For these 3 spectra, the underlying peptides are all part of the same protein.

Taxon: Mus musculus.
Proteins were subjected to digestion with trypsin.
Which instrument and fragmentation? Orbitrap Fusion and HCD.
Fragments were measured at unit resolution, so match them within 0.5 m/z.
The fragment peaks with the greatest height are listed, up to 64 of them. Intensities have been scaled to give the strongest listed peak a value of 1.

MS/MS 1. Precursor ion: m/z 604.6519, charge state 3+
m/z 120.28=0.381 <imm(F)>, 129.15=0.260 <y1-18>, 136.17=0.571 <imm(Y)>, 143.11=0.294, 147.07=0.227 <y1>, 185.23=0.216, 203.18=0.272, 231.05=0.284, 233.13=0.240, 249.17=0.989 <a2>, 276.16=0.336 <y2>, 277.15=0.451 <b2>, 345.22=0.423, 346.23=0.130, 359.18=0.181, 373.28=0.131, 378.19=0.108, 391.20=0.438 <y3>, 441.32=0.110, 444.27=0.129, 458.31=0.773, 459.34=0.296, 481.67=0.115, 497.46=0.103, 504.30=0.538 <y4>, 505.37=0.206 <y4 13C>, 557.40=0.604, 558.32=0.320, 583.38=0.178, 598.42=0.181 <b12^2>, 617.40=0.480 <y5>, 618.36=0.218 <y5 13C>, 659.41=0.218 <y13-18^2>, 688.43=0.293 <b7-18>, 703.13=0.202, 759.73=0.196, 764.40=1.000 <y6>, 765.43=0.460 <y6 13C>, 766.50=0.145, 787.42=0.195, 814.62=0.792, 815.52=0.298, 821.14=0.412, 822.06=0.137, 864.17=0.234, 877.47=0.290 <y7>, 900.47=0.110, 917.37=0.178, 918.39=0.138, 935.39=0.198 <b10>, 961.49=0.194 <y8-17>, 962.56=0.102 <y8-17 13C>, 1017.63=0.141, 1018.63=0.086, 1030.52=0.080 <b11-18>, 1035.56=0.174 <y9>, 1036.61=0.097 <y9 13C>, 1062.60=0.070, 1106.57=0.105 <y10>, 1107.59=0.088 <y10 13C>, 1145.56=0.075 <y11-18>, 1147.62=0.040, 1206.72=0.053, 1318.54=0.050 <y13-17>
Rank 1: YILSGDGAGTLFIIDEK (confidence 0.99)

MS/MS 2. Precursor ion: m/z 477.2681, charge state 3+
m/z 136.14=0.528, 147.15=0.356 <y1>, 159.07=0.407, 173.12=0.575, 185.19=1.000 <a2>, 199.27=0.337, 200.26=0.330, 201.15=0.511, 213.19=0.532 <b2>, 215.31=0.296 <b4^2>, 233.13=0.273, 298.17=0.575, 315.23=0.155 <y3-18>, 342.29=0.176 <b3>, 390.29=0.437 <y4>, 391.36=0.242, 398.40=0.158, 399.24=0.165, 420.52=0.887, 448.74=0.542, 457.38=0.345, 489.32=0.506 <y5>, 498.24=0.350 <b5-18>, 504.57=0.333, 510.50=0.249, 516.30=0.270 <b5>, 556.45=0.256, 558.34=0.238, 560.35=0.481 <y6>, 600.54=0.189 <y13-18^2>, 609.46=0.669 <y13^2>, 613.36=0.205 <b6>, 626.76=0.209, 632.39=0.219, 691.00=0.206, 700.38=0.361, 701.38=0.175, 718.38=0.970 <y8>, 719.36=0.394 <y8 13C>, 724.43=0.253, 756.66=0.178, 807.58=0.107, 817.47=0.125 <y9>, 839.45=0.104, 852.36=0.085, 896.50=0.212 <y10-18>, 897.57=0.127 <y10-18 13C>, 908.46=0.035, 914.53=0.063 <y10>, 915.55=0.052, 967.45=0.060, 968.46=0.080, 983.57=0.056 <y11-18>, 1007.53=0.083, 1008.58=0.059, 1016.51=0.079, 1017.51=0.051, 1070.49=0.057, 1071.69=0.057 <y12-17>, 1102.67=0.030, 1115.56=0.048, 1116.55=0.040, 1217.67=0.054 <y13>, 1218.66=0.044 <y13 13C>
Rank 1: VLESSPVGTAVGSVK (confidence 0.99)

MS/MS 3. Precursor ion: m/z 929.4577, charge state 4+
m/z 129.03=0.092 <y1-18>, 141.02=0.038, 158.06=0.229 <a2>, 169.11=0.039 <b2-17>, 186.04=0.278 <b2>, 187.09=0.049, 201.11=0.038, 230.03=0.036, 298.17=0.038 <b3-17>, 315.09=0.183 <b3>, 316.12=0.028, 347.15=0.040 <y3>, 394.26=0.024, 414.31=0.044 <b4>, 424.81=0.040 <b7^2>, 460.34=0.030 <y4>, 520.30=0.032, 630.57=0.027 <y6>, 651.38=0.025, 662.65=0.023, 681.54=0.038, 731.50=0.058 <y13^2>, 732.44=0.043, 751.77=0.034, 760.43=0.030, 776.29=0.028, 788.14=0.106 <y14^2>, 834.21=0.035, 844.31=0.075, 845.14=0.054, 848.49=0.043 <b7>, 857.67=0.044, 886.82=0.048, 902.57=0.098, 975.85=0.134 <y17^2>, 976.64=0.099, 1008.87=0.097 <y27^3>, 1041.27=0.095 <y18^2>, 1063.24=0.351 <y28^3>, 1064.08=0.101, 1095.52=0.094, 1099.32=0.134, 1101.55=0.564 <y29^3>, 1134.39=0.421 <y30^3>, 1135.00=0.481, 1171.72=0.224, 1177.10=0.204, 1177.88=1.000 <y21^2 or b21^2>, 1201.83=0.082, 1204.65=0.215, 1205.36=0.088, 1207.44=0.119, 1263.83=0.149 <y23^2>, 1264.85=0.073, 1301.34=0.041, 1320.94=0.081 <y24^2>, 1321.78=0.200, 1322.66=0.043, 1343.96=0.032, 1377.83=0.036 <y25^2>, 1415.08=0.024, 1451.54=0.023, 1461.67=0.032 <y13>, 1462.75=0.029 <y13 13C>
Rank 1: NAEVDYRIIDGDGTDMFDIITEKDTQEGIITVK (confidence 0.99)

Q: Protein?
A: Cadherin-10 (Cdh10, P70408).

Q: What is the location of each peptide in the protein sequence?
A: YILSGDGAGTLFIIDEK (91-107), VLESSPVGTAVGSVK (278-292), NAEVDYRIIDGDGTDMFDIITEKDTQEGIITVK (301-333).

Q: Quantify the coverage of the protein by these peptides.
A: Together they cover 65 out of 788 residues (8%).